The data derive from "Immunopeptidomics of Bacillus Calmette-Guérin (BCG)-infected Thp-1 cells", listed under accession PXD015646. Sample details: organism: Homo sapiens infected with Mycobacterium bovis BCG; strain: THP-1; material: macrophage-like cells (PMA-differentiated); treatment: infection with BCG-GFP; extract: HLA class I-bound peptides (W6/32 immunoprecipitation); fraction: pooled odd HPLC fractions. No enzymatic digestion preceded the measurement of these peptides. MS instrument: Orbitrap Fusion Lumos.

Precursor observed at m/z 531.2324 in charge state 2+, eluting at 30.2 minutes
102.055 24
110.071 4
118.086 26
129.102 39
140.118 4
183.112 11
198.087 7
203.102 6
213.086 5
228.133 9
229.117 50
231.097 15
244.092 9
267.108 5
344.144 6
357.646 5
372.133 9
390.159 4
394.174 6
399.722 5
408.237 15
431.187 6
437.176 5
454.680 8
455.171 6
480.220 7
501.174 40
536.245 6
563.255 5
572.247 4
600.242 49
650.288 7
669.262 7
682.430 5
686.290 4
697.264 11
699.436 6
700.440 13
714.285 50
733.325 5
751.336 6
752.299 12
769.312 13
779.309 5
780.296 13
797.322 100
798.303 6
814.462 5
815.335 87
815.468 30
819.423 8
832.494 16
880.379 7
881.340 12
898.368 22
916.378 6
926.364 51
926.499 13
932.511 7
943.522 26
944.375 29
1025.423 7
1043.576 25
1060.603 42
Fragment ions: b7-H2O 797.32, b7 815.34, b8-H2O 926.36, y2-H2O 229.12, b6 714.29, b5 600.24, b4 501.17, b8 944.38, y1 118.09, E immonium 102.06, int TE 231.10, b6-NH3 697.26, b3 372.13, b6-CH4SO 650.29, b8-CH4SO 880.38, int HEVN 480.22, b7-CH4SO 751.34, b5-CH4SO 536.25, a8 916.38, b7-NH3 798.30, int TE-CO 203.10, int TE-H2O 213.09, b4-CH4SO 437.18, b6(2+) 357.65, int HE 267.11, a5 572.25, H immonium 110.07, a6 686.29
Suggested sequence: SM[+15.9949]HEVNTEV, probability 0.99
Molecular formula: C42H68N12O18S
Calculated mass: 1060.4495 Da
Backbone bonds with an ion: 6 of 8
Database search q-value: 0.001
Protein match: Sodium/calcium exchanger 1 (SLC8A1, P32418)
Position in protein: 392-400
Precursor neutral mass: 1060.450 Da
Order not fixed by the main ion series: S1-H3